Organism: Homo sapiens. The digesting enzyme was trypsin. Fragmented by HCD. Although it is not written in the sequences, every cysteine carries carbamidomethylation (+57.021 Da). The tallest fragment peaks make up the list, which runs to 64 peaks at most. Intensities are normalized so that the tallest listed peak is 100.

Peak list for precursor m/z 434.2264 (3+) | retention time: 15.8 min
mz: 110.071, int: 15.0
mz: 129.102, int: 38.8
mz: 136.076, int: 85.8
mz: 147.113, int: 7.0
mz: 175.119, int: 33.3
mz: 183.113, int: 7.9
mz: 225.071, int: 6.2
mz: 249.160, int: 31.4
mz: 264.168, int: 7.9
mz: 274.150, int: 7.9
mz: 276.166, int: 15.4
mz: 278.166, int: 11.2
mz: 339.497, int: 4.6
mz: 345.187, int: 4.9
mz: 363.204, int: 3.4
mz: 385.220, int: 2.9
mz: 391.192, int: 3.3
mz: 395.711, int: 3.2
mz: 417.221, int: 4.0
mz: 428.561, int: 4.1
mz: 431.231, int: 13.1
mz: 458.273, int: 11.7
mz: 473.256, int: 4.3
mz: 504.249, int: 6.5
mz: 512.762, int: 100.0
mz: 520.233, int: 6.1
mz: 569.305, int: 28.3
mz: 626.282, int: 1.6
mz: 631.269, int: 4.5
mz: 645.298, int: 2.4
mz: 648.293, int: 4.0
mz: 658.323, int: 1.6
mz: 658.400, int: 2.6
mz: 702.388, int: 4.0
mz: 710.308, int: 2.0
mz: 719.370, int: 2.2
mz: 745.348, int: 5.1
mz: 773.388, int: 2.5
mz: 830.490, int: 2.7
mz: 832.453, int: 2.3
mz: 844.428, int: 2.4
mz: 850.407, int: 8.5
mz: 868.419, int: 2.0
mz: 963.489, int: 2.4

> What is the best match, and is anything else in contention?
YIYAKDRTDR
Probability: 99%
Lower-ranked matches: none in contention

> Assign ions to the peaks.
mz,ion
136.08,Imm-Y
175.12,y_1
249.16,a_2
274.15,y_4^2
363.20,YAK internal
391.19,y_3
395.71,y_6^2
431.23,y_7^2
504.25,y_8-NH3^2
512.76,y_8^2
569.31,y_9^2
645.30,y_5-NH3
773.39,y_6-NH3
844.43,y_7-NH3

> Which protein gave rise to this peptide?
Eukaryotic translation initiation factor 3 subunit C-like protein (EIF3CL, B5ME19), residues 555 to 564 (other genes whose proteins hold it: 1).

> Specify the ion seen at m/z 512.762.
The ion observed at m/z 512.762 is y_8^2. It represents the last 8 residues (YAKDRTDR), charge 2+.

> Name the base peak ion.
The signal at m/z 512.762 corresponds to y_8^2, namely the last 8 residues (YAKDRTDR), charge 2+.